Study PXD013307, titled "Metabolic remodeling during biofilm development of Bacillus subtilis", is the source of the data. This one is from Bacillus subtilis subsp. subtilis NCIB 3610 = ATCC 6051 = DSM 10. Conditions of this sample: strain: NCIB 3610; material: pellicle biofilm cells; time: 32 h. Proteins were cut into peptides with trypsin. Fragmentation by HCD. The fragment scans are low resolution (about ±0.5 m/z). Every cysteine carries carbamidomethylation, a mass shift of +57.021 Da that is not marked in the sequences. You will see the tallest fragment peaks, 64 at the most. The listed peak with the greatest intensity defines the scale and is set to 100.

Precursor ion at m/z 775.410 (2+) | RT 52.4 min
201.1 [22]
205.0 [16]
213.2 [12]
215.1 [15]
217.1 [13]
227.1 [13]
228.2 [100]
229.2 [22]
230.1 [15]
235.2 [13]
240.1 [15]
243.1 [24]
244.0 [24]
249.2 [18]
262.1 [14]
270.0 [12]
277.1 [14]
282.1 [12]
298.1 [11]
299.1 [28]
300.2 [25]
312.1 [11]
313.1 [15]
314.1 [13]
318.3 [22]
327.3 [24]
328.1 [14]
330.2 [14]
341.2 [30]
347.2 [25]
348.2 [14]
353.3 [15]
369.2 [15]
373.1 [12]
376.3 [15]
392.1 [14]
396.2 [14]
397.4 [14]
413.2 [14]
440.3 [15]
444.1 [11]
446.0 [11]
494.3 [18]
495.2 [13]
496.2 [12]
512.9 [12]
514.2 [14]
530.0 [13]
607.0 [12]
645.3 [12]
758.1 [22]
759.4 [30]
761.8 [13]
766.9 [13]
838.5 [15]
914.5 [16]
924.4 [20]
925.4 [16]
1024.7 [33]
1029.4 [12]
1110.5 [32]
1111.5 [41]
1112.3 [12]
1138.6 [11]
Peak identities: 347.2 = y3 | 494.3 = y4 | 924.4 = y8 | 1110.5 = y10 | 228.2 = b3 | 327.3 = b4 | 440.3 = b5 | 330.2 = y3-NH3 | 299.1 = a4
Sequence: GVAVLSVSDDLFAEK
Conf.: near certain
Modifications: none; Calculated monoisotopic mass: 1548.8035 Da; Explained intensity: 24%; Cleavages seen: 6 of 14; From protein: Putative thiamine pyrophosphate-containing protein YdaP (ydaP, P96591); Observed mass: 1548.805 Da; Order not shown by the fragments: G1-A3, S6-V7, S8-L11, A13-K15